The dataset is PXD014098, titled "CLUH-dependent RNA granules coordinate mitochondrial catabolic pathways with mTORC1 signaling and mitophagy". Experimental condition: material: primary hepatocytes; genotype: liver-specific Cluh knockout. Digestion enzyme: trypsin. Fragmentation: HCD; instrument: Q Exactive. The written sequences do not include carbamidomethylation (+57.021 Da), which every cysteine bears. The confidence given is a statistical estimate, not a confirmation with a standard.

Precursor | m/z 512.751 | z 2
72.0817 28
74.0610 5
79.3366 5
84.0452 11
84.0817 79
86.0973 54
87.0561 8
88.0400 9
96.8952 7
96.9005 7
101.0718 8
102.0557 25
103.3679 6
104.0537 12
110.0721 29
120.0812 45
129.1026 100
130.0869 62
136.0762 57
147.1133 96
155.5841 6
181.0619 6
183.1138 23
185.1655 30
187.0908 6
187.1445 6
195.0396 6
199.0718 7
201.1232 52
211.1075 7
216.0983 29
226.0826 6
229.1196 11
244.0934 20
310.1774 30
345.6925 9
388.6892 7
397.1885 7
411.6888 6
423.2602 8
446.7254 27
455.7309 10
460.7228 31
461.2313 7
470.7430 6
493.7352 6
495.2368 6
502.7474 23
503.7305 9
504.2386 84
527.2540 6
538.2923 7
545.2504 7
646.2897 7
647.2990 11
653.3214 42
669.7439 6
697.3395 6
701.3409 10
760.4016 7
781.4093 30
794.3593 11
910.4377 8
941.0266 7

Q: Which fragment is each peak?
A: y1 +K 147.11 | y2 +Y 310.18 | y3 +L 423.26 | y4 +D 538.29 | y5 +D 653.32 | y6 +K 781.41 | y7^2 +E 455.73 | b2 +NE 244.09 | y1-H2O 129.10 | y1-NH3 130.09 | y7-H2O^2 446.73 | b2-H2O 226.08 | a1 87.06 | a2 216.10 | precursor-NH3^2 504.24 | int DL-CO 201.12 | int DL 229.12 | immonium E-H2O 84.05 | immonium K-NH3 84.08 | immonium L/I 86.10 | immonium D 88.04 | immonium E 102.06 | immonium Y 136.08

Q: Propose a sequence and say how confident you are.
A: NEKDDLYK 99%

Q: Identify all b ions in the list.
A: b2.

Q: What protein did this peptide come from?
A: Trans-Golgi network integral membrane protein 1 (Tgoln1, Q62313), residues 281 to 288 (shared; other genes: 1).